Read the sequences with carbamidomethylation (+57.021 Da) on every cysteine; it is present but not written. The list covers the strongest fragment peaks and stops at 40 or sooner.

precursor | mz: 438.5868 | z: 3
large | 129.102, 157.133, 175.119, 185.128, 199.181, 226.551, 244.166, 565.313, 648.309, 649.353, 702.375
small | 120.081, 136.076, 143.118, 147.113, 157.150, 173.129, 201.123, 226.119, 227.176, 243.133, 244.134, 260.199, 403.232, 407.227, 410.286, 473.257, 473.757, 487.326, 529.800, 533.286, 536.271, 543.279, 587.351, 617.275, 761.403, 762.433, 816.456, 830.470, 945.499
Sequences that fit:
- ALAIDKDALLDR [high]
Modifications: none
Chemical formula: C57H100N16O19
Calculated mass: 1312.7351 Da
Bond coverage: 8 of 11
What each peak is: 157.133 [a2], 199.181 [int. LL-CO], 702.375 [y6], 185.128 [b2], 175.119 [y1], 565.313 [y10²⁺], 587.351 [y5], 227.176 [int. LL], 945.499 [y8], 403.232 [y3], 407.227 [y7-NH3²⁺], 830.470 [y7], 529.800 [y9²⁺], 473.757 [y8²⁺ 13C], 473.257 [y8²⁺]

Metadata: This sample is of Fomitopsis pinicola origin. Protease used: trypsin. Instrument | Orbitrap Exploris 480.